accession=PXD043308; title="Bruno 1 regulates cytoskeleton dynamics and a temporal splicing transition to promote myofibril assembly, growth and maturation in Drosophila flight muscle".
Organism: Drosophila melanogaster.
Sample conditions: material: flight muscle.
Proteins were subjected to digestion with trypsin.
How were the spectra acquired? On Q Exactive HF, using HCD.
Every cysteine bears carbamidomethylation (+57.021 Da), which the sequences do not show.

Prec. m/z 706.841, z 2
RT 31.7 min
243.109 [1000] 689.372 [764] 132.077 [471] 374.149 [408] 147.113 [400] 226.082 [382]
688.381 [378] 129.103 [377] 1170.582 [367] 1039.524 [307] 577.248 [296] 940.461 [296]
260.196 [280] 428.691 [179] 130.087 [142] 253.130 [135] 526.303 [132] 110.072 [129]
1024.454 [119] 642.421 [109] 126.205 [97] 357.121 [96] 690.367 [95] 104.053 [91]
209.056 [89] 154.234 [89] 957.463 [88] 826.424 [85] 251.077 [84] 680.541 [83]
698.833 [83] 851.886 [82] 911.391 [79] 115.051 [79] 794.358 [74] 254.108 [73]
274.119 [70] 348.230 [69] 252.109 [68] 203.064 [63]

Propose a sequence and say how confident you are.
NQMVNHYHEIK, 99%

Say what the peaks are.
Imm-M	104.053
Imm-H	110.072
y1-H2O	129.103
y1-NH3	130.087
y1	147.113
b2-NH3	226.082
b2	243.109
internal NH	252.109
y2	260.196
b3-NH3	357.121
b3	374.149
y4	526.303
b9 2+	577.248
y5	689.372
y6	826.424
y7	940.461
b8	1024.454
y8	1039.524
y9	1170.582

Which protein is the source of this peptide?
Eukaryotic translation initiation factor 3 subunit A (eIF3a, Q9VN25), residues 554 to 564.

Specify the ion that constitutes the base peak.
The ion b2 accounts for m/z 243.109: the first 2 residues (NQ), charge 1+.